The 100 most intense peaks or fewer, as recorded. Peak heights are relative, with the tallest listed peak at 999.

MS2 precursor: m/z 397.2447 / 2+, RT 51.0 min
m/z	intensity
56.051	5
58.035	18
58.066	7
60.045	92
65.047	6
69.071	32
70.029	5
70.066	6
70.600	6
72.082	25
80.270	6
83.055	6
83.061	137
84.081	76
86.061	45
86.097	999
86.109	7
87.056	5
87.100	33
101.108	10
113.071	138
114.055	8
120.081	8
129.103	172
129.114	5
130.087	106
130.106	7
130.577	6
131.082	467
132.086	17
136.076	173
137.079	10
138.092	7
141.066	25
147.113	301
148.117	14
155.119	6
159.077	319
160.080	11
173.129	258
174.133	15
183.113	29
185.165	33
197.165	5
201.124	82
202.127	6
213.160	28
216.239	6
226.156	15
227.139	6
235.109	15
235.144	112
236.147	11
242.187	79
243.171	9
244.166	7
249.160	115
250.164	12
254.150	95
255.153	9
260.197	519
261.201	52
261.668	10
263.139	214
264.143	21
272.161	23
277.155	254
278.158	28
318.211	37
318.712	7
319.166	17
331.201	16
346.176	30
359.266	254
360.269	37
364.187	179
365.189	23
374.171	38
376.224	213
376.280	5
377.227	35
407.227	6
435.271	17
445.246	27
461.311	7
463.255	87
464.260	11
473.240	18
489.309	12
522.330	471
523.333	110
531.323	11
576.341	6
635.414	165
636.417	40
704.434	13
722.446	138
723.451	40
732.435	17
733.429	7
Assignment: ASIYVLK (0.99)
Molecular formula: C38H64N8O10 | Precursor mass error: +0.4 ppm | Backbone bonds with an ion: 6 of 6 | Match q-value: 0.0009 | Measured neutral mass: 792.475 Da | Order taken from the database: none
What each peak is:
60.045	Imm-S
72.082	Imm-V
84.081	Imm-K-NH3
86.097	Imm-L/I
87.100	Imm-L/I 13C
101.108	Imm-K
129.103	y1-H2O
130.087	y1-NH3
130.106	y1-H2O 13C
131.082	a2
132.086	a2 13C
136.076	Imm-Y
137.079	Imm-Y 13C
141.066	b2-H2O
147.113	y1
148.117	y1 13C
159.077	b2
160.080	b2 13C
173.129	internal SI-CO
174.133	internal SI-CO 13C
183.113	internal SI-H2O
185.165	internal VL-CO
201.124	internal SI
202.127	internal SI 13C
213.160	internal VL
235.144	internal YV-CO
236.147	internal YV-CO 13C
242.187	y2-H2O
243.171	y2-NH3
244.166	a3
249.160	internal IY-CO
250.164	internal IY-CO 13C
254.150	b3-H2O
255.153	b3-H2O 13C
260.197	y2
261.201	y2 13C
261.668	y4(2+)
263.139	internal YV
264.143	internal YV 13C
272.161	b3
277.155	internal IY
278.158	internal IY 13C
318.211	y5(2+)
318.712	y5(2+) 13C
346.176	internal SIY-H2O
359.266	y3
360.269	y3 13C
364.187	internal SIY
365.189	internal SIY 13C
376.224	internal IYV
377.227	internal IYV 13C
463.255	internal SIYV
464.260	internal SIYV 13C
489.309	internal IYVL
522.330	y4
523.333	y4 13C
635.414	y5
636.417	y5 13C
704.434	y6-H2O
722.446	y6
723.451	y6 13C

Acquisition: The sample was taken from Segatella baroniae B14. Sample details: strain: B14; material: cells; medium: M2-B. Peptides were produced with trypsin as the protease. Measured on Q Exactive HF (HCD).